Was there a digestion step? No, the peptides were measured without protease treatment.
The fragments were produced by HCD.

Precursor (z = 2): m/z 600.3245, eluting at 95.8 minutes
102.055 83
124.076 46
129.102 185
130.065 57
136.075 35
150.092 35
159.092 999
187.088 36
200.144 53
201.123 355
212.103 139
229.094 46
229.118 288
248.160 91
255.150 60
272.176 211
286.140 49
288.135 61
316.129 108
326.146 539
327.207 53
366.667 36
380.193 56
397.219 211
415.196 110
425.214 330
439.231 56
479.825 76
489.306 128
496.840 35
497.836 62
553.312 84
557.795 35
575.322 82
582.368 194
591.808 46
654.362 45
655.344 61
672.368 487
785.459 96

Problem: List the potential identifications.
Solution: VEWIPNNVKT
Match confidence: near certain

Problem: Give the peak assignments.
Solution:
y1-18: 102.055
imm(W): 159.092
a2: 201.123
int(PN): 212.103
int(NN): 229.094
b2: 229.118
y2: 248.160
int(EW-28): 288.135
int(EW): 316.129
int(PNN): 326.146
b3: 415.196
int(PNNV): 425.214
int(IPNN): 439.231
int(PNNVK): 553.312
y5: 575.322
precursor-17^2+: 591.808
y6-18: 654.362
y6-17: 655.344
y6: 672.368
y7: 785.459

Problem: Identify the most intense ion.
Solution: That peak, m/z 159.092, is imm(W): the immonium ion of tryptophan.